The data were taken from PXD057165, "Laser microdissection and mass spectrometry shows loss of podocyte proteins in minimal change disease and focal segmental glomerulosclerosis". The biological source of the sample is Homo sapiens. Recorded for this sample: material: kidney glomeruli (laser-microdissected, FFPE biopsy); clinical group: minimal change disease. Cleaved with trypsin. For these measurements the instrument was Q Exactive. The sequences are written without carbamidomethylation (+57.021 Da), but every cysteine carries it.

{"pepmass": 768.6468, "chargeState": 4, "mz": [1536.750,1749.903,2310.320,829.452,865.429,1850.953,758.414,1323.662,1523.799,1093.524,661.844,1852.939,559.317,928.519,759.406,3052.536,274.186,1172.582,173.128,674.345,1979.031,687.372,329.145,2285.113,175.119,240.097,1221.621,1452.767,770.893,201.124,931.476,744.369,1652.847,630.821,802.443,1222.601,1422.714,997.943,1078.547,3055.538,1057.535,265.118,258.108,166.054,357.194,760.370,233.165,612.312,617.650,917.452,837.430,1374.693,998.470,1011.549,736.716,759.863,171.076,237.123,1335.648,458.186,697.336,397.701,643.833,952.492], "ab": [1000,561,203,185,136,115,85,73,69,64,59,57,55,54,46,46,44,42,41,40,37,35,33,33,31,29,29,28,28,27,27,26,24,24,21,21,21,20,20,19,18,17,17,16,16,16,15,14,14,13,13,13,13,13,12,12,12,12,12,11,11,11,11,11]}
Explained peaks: y1 at 175.119 | int EAG-H2O at 240.097 | int EAG at 258.108 | int PMK at 357.194 | b7++ at 397.701 | y18+++ at 617.650 | b12++ at 661.844 | b6 at 697.336 | a8 at 837.430 | b8 at 865.429 | y18-NH3++ at 917.452 | b10 at 1093.524 | b11 at 1221.621 | y14 at 1452.767 | y15 at 1523.799 | y16 at 1652.847 | y17 at 1749.903 | y18 at 1850.953 | y19 at 1979.031
Best match: GRPWEAPAPMKTPEAGLAGRPSPWTTPGR
Confidence: 0.90
PTMs: none; Elemental formula: C137H211N41O38S; Calculated monoisotopic mass: 3070.5559 Da; Precursor error: +0.7 ppm; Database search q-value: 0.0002; From protein: Filamin-binding LIM protein 1 (FBLIM1, Q8WUP2); Species: Homo sapiens; Observed mass: 3070.558 Da; Order not shown by the fragments: G1-A6, P9-M10, G16-G28